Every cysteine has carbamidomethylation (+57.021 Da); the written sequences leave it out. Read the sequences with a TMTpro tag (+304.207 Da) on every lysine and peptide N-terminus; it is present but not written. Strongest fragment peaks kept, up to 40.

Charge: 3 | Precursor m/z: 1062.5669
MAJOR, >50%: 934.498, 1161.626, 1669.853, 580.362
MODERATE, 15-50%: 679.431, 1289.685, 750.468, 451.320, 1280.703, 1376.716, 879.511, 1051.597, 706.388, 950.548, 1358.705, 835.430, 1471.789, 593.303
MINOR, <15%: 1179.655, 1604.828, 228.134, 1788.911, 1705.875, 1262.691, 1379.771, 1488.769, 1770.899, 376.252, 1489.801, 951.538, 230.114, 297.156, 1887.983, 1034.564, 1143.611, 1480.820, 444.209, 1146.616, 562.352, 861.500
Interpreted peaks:
mz,ion
451.32,y1 +K
580.36,y2 +E
679.43,y3 +V
750.47,y4 +A
879.51,y5 +E
950.55,y6 +A
1051.60,y7 +T
1179.66,y8 +Q
1280.70,y9 +T
1379.77,y10 +V
1480.82,y11 +T
376.25,b1 +A
593.30,b3 +GC
706.39,b4 +I
835.43,b5 +E
934.50,b6 +V
1161.63,b8 +QV
1289.69,b9 +Q
1376.72,b10 +S
1489.80,b11 +L
1604.83,b12 +D
1705.88,b13 +T
562.35,y2-H2O
861.50,y5-H2O
1034.56,y7-NH3
1262.69,y9-H2O
1143.61,b8-H2O
1358.71,b10-H2O
1471.79,b11-H2O
1788.91,b14-H2O
1887.98,b15-H2O
228.13,int. VQ
230.11,int. TQ
444.21,int. QSLD
Top hit: AGCIEVQVQSLDTTVTQTAEAVEK (secure, 99%)
PTMs: only the fixed ones
Calculated mass: 3184.6783 Da
Precursor mass error: +0.2 ppm
Explained intensity: 89%
Cleavages seen: 21 of 23
Species: Rattus norvegicus
Observed mass: 3184.679 Da

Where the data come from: The specimen is from Rattus norvegicus. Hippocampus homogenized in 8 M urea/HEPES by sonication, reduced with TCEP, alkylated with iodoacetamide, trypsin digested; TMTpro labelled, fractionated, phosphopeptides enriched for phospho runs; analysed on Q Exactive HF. Protein digestion was performed with trypsin. Run on Q Exactive HF.